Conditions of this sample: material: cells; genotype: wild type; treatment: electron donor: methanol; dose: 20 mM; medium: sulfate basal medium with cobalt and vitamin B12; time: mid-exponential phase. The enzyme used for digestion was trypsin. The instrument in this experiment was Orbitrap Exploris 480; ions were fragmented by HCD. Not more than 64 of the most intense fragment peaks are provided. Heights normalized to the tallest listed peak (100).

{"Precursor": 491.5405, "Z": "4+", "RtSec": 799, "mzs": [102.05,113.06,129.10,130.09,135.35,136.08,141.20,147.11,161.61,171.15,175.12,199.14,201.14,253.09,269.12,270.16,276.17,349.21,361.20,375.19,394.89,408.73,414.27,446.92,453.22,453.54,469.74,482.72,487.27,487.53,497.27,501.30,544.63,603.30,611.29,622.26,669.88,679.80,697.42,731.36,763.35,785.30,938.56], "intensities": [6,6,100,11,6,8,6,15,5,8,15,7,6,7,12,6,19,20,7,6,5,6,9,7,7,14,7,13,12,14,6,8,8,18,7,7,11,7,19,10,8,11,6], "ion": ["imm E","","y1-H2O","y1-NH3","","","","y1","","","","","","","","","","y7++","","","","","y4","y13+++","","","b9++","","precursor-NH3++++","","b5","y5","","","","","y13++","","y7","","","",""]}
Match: KAEPAKPESSLKPVSPGLK
Probability: 0.90
PTMs: none | Mass error: +9.1 ppm | Cleavages seen: 7 of 18 | Protein match: Colicin V production protein (C3Y92_17620, A0A4P6HNX8) | Stretches of unproven order: K1-A5, P7-S9, S10-K12, P13-V14, P16-L18